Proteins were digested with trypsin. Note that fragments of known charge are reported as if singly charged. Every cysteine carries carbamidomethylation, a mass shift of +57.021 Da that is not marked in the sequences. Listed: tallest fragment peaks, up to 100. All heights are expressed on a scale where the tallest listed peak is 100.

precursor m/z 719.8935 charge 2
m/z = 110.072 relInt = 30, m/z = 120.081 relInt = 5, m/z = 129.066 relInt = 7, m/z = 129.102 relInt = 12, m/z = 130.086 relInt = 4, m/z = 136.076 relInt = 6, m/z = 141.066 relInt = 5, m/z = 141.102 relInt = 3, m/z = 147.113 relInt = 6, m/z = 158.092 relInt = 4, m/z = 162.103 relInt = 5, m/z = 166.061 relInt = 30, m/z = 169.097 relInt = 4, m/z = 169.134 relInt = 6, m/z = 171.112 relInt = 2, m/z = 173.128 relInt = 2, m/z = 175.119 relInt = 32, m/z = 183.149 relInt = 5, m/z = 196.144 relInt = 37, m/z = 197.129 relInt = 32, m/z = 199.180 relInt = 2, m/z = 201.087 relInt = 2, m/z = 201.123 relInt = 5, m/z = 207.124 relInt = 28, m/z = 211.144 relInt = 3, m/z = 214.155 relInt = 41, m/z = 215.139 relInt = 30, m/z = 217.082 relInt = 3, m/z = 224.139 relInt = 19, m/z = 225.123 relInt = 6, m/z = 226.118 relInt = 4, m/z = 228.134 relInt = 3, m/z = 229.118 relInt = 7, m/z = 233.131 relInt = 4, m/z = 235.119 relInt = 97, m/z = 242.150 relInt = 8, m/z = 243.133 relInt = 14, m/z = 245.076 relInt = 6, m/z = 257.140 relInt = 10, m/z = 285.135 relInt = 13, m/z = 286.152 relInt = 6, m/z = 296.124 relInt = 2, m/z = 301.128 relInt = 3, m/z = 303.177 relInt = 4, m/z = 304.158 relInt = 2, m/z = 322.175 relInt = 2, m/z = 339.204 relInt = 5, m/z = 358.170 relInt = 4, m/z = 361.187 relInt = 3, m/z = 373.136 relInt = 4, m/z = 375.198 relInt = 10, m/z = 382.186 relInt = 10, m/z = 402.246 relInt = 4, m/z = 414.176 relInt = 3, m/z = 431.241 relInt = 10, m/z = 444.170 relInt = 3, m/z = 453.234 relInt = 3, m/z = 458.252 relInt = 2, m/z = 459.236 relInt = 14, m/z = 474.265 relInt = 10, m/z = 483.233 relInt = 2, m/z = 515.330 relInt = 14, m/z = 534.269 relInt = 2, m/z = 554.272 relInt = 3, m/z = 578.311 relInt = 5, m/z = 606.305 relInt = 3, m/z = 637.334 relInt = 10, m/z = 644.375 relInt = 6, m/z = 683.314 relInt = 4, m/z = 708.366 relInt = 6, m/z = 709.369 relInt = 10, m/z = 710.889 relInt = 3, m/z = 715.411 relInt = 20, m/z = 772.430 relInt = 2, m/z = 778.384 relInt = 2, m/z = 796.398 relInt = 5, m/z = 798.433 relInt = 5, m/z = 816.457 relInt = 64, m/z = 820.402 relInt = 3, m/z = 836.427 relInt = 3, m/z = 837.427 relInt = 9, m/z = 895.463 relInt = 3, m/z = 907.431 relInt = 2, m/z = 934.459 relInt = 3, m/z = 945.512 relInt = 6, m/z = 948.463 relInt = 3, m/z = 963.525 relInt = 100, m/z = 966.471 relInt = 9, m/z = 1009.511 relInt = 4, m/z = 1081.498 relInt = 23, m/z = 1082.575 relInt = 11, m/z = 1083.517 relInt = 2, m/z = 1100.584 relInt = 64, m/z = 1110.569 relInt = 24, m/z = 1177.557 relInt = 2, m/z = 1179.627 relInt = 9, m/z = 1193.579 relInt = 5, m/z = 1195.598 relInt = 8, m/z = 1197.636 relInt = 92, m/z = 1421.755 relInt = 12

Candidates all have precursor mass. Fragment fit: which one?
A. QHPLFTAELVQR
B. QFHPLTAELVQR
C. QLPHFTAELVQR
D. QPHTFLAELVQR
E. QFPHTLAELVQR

The answer is C, QLPHFTAELVQR.

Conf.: confident
Identified fragments:
110.07	H immonium
120.08	F immonium
158.09	y1-NH3
175.12	y1
183.15	int(LP-CO)
201.09	int(AE)
207.12	int(PH-CO)
211.14	int(LP)
214.16	a2
215.14	int(EL-CO)
224.14	b2-H2O
225.12	b2-NH3
228.13	int(VQ)
235.12	int(PH)
242.15	b2
243.13	int(EL)
257.14	int(HF-CO)
285.14	int(HF)
286.15	y2-NH3
303.18	y2
322.18	b3-NH3
339.20	b3
382.19	int(PHF)
402.25	y3
458.25	b4-H2O
459.24	b4-NH3
483.23	int(PHFT)
515.33	y4
554.27	int(PHFTA)
606.31	b5-NH3
644.38	y5
683.31	int(PHFTAE)
710.89	prec-H2O(2+)
715.41	y6
778.38	b7-NH3
816.46	y7
907.43	b8-NH3
945.51	y8-H2O
963.53	y8
1082.58	y9-H2O
1100.58	y9
1179.63	y10-H2O
1197.64	y10